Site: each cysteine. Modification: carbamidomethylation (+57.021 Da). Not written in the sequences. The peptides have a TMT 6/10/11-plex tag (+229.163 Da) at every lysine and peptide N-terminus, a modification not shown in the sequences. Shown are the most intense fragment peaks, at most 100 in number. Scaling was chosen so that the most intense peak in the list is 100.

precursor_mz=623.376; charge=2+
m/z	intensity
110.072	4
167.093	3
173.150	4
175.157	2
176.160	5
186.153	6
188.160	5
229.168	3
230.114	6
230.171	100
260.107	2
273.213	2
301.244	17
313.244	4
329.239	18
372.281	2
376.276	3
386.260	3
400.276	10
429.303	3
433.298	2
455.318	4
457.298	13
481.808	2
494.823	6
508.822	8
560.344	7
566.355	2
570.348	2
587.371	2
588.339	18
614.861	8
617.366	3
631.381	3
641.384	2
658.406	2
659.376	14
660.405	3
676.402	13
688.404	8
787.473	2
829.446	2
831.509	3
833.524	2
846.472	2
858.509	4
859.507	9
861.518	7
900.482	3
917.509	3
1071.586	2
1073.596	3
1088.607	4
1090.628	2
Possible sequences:
* VAGMAKPN: very high
PTMs: only the fixed ones
Molecular formula: C49[13C]8H98N12[15N]2O14S
Termini: one end was not made by the enzyme
Residues the ladder does not order: P7-N8
Annotation: 230.114 [y2], 587.371 [y3], 658.406 [y4], 846.472 [y6], 917.509 [y7], 329.239 [b1], 400.276 [b2], 457.298 [b3], 588.339 [b4], 659.376 [b5], 508.822 [b6++], 570.348 [y3-NH3], 641.384 [y4-NH3], 829.446 [y6-NH3], 900.482 [y7-NH3], 301.244 [a1], 372.281 [a2], 429.303 [a3], 560.344 [a4], 631.381 [a5], 614.861 [parent-NH3++], 260.107 [AGM internal], 617.366 [GMAK internal], 230.171 [tag ion]

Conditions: The sample analysed here came from Mus musculus. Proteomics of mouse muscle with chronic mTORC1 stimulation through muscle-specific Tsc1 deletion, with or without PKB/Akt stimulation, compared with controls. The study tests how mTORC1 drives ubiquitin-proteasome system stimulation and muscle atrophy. Cleaved with trypsin. Instrument for these spectra: Q Exactive HF.